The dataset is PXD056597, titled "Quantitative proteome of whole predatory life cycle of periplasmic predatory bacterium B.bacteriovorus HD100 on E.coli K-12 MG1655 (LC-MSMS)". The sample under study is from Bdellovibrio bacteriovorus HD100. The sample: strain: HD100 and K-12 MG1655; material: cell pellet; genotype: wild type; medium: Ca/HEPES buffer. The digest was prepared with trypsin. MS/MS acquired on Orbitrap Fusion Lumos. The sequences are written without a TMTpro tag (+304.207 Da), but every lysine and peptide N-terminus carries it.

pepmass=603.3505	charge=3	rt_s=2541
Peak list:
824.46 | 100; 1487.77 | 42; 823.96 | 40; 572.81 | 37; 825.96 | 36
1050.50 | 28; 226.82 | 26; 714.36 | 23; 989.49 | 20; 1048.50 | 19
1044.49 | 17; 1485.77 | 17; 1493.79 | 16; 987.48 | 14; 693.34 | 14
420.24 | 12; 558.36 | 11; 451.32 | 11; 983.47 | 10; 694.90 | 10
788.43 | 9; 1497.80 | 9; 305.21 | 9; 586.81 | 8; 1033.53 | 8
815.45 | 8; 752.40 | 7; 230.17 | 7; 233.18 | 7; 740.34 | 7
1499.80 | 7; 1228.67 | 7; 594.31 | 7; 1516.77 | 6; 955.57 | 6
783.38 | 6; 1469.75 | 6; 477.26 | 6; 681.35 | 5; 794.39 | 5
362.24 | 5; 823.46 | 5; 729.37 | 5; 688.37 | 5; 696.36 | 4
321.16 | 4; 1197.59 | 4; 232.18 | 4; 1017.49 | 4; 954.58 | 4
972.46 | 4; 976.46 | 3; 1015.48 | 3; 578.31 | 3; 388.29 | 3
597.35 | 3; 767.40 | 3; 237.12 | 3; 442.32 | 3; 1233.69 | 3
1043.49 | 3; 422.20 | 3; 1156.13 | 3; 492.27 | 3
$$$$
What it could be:
1. DASDTMKK (0.90)
Mods: only the fixed ones
Calculated monoisotopic mass: 1807.0331 Da
Share of listed intensity explained: 11%
Bonds covered: 6 of 7
Protein: Late embryogenesis abundant protein (Bd1615, Q6MML2)
Protein positions: 102-109
Protein's organism: Bdellovibrio bacteriovorus
Measured neutral mass: 1807.030 Da
Order taken from the database: A2-S3
Interpreted peaks: intact tag at 305.21 | b1 at 420.24 | y2++ at 442.32 | y1 at 451.32 | y4++ at 558.36 | b3 at 578.31 | parent-H2O+++ at 597.35 | b4 at 693.34 | y7++ at 694.90 | b5 at 794.39